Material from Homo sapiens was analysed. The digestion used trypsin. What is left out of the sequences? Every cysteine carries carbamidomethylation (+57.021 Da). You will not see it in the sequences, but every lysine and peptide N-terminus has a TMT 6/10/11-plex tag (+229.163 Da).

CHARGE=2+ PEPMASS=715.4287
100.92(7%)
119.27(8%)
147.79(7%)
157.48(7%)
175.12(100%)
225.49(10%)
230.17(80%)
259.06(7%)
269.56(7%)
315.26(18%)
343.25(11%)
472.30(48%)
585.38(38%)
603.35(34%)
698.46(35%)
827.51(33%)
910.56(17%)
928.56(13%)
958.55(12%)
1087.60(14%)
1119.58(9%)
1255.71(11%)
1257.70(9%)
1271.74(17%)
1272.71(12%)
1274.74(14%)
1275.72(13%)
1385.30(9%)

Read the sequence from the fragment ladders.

For precursor m/z 715.4287 and charge 2+: neutral mass 1428.843 Da.

Here is the y series, read from the C-terminus and starting from water plus a proton (19.018):
y1 175.12: +156.10 = R
y(n) 603.35: +428.23 = residues not identified by this step
y(n) 958.55: +355.20 = residues not identified by this step
y(n) 1087.60: +129.05 = E
End of the y ladder to MH+: 342.25 = L/I with the terminal +229.16

b ions: N-terminus first, starting mass one proton (1.007):
b1 343.25: +342.24 = L/I with the terminal +229.16
b2 472.30: +129.05 = E
b3 585.38: +113.08 = L/I
b4 698.46: +113.08 = L/I
b5 827.51: +129.05 = E
b6 928.56: +101.05 = T

b 928.56 plus y 175.12 differs from the neutral mass plus two protons by 327.18 = residues not identified by this step

Result: LELLET[327.18 Da]R, incomplete where a mass is shown. Any L could be I.

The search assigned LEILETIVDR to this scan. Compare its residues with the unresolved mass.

The gap of 327.18 is IVD, calculated 327.179.
Its calculated mass is 1428.839 Da, and the precursor gives 1428.843.

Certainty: confident
Fragment ions: 175.12 y1, 603.35 y5, 958.55 y8, 1087.60 y9, 343.25 b1, 472.30 b2, 585.38 b3, 698.46 b4, 827.51 b5, 928.56 b6, 910.56 b6-H2O, 315.26 a1, 230.17 whole tag